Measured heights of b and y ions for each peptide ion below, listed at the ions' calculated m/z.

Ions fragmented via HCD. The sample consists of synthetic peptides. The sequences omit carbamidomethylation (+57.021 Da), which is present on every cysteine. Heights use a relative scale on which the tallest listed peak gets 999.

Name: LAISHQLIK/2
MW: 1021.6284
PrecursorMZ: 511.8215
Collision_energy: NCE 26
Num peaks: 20
147.113 290 y1
185.128 509 b2
260.197 110 y2
298.213 90 b3
319.703 50 y5²⁺
363.219 130 y6²⁺
373.281 50 y3
382.227 40 b7²⁺
385.245 40 b4
419.761 999 y7²⁺
455.279 719 y8²⁺
501.340 100 y4
522.303 30 b5
638.398 230 y5
650.362 100 b6
725.430 839 y6
763.446 250 b7
838.515 619 y7
876.530 230 b8
909.552 160 y8

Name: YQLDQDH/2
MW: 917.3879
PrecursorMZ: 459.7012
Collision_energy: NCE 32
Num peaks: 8
156.077 779 y1
271.104 450 y2
292.129 420 b2
399.162 220 y3
405.213 20 b3
514.189 480 y4
627.273 999 y5
755.332 90 y6

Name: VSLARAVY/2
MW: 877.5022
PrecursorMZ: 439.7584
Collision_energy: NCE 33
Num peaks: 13
182.081 330 y1
187.108 140 b2
281.150 20 y2
299.687 10 b6²⁺
300.192 10 b3
346.708 10 y6²⁺
508.288 60 y4
527.330 40 b5
579.325 370 y5
598.367 200 b6
692.409 649 y6
697.436 90 b7
779.441 999 y7

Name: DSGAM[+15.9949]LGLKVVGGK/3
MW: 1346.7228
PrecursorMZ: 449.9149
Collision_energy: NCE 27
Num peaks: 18
147.113 20 y1
203.066 170 b2
204.134 20 y2
260.088 20 b3
261.156 80 y3
294.197 10 y6²⁺
360.224 60 y4
379.250 60 y8²⁺
435.792 80 y9²⁺
459.293 50 y5
509.310 240 y10²⁺
544.828 230 y11²⁺
573.339 999 y12²⁺
587.388 40 y6
616.855 90 y13²⁺
700.472 20 y7
757.493 110 y8
870.577 60 y9

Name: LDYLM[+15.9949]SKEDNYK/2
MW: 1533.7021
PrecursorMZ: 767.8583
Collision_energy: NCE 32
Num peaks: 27
147.113 320 y1
229.118 440 b2
310.176 270 y2
392.182 999 b3
424.219 310 y3
442.211 30 y7²⁺
505.266 130 b4
515.729 270 y8²⁺
539.246 250 y4
556.252 20 b9²⁺
572.271 310 y9²⁺
613.274 50 b10²⁺
652.301 60 b5
653.803 559 y10²⁺
668.289 310 y5
694.806 20 b11²⁺
711.316 270 y11²⁺
739.333 20 b6
796.384 230 y6
883.416 809 y7
1030.451 559 y8
1111.498 80 b9
1143.535 190 y9
1225.541 90 b10
1306.598 70 y10
1388.604 40 b11
1421.625 20 y11